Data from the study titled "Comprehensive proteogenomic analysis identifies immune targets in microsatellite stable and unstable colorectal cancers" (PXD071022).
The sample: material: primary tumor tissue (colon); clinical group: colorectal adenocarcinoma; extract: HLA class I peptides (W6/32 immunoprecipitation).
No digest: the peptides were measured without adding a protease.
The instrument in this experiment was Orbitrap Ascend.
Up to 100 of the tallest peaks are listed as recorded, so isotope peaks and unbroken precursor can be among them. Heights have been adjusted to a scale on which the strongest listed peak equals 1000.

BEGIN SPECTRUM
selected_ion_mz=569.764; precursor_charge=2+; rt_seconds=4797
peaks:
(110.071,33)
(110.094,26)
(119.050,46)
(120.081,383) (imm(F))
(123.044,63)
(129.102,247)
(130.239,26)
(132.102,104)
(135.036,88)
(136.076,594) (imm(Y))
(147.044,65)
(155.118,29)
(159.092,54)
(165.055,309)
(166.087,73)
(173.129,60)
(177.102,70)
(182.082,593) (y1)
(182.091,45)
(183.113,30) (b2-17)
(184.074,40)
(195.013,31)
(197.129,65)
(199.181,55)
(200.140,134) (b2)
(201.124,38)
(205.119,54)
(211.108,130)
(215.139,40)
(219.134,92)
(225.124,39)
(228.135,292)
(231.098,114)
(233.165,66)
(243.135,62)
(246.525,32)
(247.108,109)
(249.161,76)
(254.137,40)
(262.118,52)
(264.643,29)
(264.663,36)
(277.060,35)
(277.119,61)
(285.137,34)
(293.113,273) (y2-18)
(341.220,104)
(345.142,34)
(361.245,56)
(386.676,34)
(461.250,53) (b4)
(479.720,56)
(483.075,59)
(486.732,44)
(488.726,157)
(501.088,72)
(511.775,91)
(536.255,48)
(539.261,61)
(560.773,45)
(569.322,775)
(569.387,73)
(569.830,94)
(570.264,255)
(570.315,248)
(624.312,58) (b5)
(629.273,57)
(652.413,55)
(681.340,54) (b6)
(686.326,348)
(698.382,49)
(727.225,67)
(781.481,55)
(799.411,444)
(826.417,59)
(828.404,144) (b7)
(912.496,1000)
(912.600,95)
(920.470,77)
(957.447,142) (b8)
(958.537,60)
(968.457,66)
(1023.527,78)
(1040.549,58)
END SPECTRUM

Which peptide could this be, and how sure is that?
AKFNYGFEY
Confidence in the match: almost certain, 99%
Likely co-fragmented peptide: VQILFNSRY/2 at m/z 570.31, with b2 (228.135) | b3 (341.220) | y4 (539.261) | y5 (686.326) | y6 (799.411) | y7 (912.496) | y8 (1040.549)